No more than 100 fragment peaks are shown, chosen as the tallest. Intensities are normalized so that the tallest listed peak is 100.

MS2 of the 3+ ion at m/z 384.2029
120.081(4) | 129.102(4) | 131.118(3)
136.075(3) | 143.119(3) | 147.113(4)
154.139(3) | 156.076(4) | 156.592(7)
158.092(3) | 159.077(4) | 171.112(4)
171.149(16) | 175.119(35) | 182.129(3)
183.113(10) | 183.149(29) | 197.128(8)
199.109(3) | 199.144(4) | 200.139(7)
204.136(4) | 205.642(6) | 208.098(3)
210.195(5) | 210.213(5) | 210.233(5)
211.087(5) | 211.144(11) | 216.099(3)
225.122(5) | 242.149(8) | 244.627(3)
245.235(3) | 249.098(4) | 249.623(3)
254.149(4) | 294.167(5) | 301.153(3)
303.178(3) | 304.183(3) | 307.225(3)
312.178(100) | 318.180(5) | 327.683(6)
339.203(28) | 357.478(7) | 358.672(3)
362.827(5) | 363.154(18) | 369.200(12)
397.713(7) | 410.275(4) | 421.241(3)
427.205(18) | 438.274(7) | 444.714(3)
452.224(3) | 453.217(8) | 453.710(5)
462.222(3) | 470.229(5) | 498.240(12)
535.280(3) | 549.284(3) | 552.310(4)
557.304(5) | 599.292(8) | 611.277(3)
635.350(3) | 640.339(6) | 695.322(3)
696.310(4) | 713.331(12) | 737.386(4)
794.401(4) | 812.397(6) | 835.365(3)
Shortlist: {"PLQVNTADHR": "99%"}
Theoretical neutral mass: 1149.5891 Da; Cleavages seen: 8 of 9; Protein match: FAS-associated factor 2 (FAF2, Q96CS3); Position in protein: 68-77; Taxon: Homo sapiens; Measured neutral mass: 1149.587 Da; Order not shown by the fragments: P1-L2
Identified fragments: 156.592 y2++ | 158.092 y1-NH3 | 175.119 y1 | 183.149 a2 | 211.144 b2 | 216.099 internal NT | 242.149 internal LQ | 249.623 y4++ | 294.167 y2-H2O | 312.178 y2 | 339.203 b3 | 410.275 a4 | 421.241 b4-NH3 | 427.205 y3 | 438.274 b4 | 462.222 y8-NH3++ | 498.240 y4 | 552.310 b5 | 599.292 y5 | 635.350 b6-H2O | 695.322 y6-H2O | 696.310 y6-NH3 | 713.331 y6 | 812.397 y7

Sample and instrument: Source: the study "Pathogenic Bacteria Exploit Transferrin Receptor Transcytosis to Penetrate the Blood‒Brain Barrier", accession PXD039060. Sampled organism(s): Homo sapiens. Digestion was done with trypsin. Instrument: Q Exactive HF; fragmentation: HCD.